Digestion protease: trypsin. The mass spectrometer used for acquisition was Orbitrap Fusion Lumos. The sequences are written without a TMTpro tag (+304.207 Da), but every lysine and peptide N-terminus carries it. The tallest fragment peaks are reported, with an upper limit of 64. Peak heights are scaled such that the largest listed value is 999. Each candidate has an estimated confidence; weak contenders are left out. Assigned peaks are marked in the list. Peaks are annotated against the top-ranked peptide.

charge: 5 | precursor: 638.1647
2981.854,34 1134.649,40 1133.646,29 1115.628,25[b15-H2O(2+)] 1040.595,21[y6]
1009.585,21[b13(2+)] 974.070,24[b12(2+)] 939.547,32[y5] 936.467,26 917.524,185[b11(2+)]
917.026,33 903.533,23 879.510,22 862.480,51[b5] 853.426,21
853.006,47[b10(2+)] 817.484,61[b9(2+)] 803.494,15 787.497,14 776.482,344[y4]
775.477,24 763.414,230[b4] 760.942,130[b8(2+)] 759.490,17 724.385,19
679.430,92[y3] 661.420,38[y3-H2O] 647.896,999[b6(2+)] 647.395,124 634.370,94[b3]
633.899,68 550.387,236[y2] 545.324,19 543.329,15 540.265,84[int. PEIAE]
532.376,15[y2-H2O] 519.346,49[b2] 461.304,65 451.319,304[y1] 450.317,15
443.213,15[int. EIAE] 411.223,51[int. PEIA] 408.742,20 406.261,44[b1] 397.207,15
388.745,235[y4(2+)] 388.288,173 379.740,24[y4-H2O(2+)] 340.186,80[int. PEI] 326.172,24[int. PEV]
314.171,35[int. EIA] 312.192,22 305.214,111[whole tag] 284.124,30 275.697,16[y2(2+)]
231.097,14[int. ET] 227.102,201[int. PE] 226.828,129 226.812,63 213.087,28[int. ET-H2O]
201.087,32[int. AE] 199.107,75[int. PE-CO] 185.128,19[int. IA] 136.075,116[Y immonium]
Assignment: TLDEVKPEIAELAETYPEVK [99%]
Modifications: only the fixed ones
Elemental formula: C126[13C]21H239N25[15N]6O45
Calculated monoisotopic mass: 3185.7893 Da
Error: -0.7 ppm
Share of listed intensity explained: 80%
Backbone bonds with an ion: 18 of 19
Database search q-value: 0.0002
Precursor neutral mass: 3185.787 Da
Order not fixed by the main ion series: P7-E8